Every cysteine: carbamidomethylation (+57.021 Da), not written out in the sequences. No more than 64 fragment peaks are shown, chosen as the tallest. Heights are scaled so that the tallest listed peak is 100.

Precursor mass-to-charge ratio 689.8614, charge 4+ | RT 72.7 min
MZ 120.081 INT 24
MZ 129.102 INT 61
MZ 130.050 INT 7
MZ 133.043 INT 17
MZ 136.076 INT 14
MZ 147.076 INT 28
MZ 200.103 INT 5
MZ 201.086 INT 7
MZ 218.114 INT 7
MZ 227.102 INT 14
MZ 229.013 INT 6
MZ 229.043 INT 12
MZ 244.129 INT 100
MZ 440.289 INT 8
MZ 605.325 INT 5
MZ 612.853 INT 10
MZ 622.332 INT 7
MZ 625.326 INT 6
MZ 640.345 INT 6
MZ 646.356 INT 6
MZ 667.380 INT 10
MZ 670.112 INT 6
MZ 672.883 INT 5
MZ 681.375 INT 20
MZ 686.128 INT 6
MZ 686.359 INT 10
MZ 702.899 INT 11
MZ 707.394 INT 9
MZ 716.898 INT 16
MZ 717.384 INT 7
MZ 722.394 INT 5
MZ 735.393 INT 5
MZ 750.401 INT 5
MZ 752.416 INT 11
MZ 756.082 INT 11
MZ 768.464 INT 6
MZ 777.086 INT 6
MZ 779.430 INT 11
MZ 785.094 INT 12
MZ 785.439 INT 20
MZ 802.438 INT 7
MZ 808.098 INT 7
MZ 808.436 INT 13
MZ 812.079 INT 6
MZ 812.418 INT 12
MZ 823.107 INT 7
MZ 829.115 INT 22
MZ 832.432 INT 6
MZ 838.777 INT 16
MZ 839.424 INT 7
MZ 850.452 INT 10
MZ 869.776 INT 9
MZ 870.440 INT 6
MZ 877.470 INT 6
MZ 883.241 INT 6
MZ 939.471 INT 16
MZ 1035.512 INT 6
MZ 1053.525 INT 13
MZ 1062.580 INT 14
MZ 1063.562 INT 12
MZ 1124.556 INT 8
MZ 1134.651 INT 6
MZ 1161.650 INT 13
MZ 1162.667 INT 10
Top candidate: KLELQGVKGGVDHAAAFGRIAFSCPQ, 90%
Calculated monoisotopic mass: 2755.4228 Da | Intensity explained: 37% | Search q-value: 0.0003 | From protein: Glyoxalase domain-containing protein 4 (GLOD4, Q9HC38) | Protein positions: 198-223 | Taxon: Homo sapiens
Fragment annotation:
- 147.08: y1
- 244.13: y2
- 1035.51: y9
- 768.46: b7
- 612.85: b12++
- 681.38: b13++
- 716.90: b14++
- 752.42: b15++
- 756.08: b22+++
- 785.09: b23+++
- 130.05: y1-NH3
- 227.10: y2-NH3
- 779.43: b16-NH3++
- 120.08: immonium F
- 133.04: immonium C(cam)

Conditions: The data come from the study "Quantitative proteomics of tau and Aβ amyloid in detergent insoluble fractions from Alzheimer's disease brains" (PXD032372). Origin (species): Homo sapiens. The peptides come from proteins digested with Lys-N. Peptides were fragmented with HCD and the spectra were recorded on Orbitrap Eclipse.